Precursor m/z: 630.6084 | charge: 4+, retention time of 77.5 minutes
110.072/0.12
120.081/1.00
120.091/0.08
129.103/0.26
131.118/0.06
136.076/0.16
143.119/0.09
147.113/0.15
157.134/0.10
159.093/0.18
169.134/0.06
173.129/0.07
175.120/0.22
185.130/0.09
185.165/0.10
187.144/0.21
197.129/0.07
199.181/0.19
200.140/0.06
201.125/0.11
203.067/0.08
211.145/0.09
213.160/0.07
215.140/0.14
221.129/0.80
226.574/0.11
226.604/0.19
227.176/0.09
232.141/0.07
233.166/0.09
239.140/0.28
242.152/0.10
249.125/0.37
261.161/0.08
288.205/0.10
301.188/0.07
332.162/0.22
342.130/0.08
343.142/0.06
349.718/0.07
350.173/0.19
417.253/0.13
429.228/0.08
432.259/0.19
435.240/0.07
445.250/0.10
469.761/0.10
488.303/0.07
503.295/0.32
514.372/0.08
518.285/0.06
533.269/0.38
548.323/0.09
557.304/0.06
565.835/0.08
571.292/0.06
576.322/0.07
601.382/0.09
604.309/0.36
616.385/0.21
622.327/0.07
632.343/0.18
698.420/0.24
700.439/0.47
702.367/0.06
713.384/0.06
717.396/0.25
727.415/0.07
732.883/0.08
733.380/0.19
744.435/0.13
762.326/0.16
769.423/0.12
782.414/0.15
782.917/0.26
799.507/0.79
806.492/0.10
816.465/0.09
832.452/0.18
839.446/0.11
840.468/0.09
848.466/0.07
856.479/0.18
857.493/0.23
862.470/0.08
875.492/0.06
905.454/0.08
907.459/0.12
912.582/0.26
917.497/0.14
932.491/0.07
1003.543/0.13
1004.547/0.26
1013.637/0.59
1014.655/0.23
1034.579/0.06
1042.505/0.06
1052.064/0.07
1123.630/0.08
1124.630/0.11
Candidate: SPLHIPEVHIPEDVVLQLASGLR (90%)
Modified residues: none; Formula: C114H187N31O33; Monoisotopic mass: 2518.3908 Da; Mass error: +5.4 ppm; Matched intensity: 14%; Cleavages seen: 11 of 22; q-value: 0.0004
Assigned peaks: 503.295 -> y5 | 782.917 -> b14++ iso1 | 175.120 -> y1 | 616.385 -> y6 | 432.259 -> y4 | 782.414 -> b14++ | 744.435 -> y7 | 110.072 -> H immonium | 1124.630 -> b10 iso1 | 288.205 -> y2 | 548.323 -> b5 | 1123.630 -> b10 | 732.883 -> b13++ | 435.240 -> b4 | 727.415 -> y7-NH3 | 1034.579 -> y19-NH3++
Apparently also in the isolation window: TFTIVADILLR, charge 2, m/z 631.38; its peaks: 249.125 -> b2 | 350.173 -> b3 | 514.372 -> y4 | 700.439 -> y6 | 799.507 -> y7 | 1013.637 -> y9

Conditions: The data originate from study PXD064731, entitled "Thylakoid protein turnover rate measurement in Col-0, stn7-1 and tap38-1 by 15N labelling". Sampled organism(s): Arabidopsis thaliana. Conditions of this sample: strain: Col-0; genotype: wild type; treatment: 15N metabolic labelling. Enzymatic digestion was performed using trypsin. Setup: Orbitrap Exploris 240, HCD.